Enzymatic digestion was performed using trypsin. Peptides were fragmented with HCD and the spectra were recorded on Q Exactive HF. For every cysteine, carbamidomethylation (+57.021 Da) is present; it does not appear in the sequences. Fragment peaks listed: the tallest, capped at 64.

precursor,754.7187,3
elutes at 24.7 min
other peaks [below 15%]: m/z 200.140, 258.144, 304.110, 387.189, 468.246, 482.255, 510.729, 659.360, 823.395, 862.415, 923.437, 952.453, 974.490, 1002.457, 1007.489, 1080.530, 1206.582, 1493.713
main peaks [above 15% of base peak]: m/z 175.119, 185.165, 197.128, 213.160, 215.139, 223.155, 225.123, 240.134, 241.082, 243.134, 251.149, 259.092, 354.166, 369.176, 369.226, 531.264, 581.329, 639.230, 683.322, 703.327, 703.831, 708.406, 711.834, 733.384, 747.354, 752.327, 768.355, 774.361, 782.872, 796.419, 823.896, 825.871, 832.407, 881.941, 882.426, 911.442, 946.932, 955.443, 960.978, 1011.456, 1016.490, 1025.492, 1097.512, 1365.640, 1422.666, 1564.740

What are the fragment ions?
m/z 175.119: y1
m/z 531.264: y4
m/z 659.360: y5
m/z 796.419: y6
m/z 911.442: y7
m/z 1365.640: y11
m/z 683.322: y11++
m/z 1422.666: y12
m/z 711.834: y12++
m/z 1493.713: y13
m/z 747.354: y13++
m/z 1564.740: y14
m/z 782.872: y14++
m/z 832.407: y15++
m/z 881.941: y16++
m/z 960.978: y18++
m/z 1025.492: y19++
m/z 213.160: b2
m/z 703.327: y12-NH3++
m/z 774.361: y14-NH3++
m/z 823.395: y15-H2O++
m/z 823.896: y15-NH3++
m/z 952.453: y18-NH3++
m/z 1016.490: y19-H2O++
m/z 482.255: b5-H2O
m/z 581.329: b6-H2O
m/z 185.165: a2
m/z 215.139: int. LE-CO
m/z 225.123: int. LE-H2O
m/z 240.134: int. GTV-H2O
m/z 243.134: int. LE
m/z 258.144: int. GTV
m/z 387.189: int. EGTV
m/z 703.831: y12-NH3++ iso1

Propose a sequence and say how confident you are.
VLEGTVVAAGPGNWDHKNNQR
Confidence in the match: 0.99

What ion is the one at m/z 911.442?
The annotation at m/z 911.442 is y7, which stands for the last 7 residues (DHKNNQR), charge 1+.

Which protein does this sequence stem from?
10 kDa heat shock protein, mitochondrial (pdam_00005770, A0A3M6UV03, Pocillopora damicornis), residues 39 to 59 (not unique: other genes encoding it, 1).

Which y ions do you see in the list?
y1, y4, y5, y6, y7, y11, y12, y13, y14, y15, y16, y18 and y19.